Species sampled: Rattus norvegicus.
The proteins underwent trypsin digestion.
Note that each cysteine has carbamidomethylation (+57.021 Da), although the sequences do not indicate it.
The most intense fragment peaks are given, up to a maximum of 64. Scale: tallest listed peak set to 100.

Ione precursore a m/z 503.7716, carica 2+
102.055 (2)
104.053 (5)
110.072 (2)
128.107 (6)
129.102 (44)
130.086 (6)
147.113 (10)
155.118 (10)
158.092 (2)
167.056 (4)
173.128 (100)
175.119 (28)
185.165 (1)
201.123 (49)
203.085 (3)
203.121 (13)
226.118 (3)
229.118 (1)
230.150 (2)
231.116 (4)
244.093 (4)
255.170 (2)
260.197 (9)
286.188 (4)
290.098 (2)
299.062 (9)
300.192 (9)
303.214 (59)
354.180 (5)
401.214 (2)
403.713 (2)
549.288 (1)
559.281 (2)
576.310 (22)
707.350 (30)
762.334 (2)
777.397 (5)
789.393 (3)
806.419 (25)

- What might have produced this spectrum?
  SIVMASDKR - 99%

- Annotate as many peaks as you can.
  immonium M (104.053) | y1-NH3 (158.092) | a2 (173.128) | y1 (175.119) | b2 (201.123) | MA internal (203.085) | VM-CO internal (203.121) | VM internal (231.116) | y2-NH3 (286.188) | b3 (300.192) | y2 (303.214) | y6++ (354.180) | y3-NH3 (401.214) | y7++ (403.713) | y5-NH3 (559.281) | y5 (576.310) | y6 (707.350) | y7-NH3 (789.393) | y7 (806.419)